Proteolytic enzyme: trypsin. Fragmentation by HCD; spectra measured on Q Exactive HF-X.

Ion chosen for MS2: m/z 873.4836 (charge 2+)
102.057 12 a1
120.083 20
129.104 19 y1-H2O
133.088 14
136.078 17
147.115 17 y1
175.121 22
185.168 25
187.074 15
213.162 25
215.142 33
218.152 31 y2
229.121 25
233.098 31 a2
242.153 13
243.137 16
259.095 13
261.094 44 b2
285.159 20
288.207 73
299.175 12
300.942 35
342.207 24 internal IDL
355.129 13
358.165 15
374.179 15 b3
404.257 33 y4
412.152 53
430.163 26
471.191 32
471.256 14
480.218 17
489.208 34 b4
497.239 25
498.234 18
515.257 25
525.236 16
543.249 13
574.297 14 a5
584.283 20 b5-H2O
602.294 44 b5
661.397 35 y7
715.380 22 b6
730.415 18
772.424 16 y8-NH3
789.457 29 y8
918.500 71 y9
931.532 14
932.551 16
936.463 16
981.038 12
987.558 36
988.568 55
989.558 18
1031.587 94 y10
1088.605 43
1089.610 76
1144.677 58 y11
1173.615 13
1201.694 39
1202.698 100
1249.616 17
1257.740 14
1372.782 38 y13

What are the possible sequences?
1) EMIDLLLEQGSISVAK (99%)

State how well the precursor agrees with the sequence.
The m/z calculates to 873.4713, so the error is +14.1 ppm.

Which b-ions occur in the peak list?
b2, b3, b4, b5 and b6.

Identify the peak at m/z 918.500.
The ion y9 accounts for m/z 918.500: the last 9 residues (EQGSISVAK), charge 1+.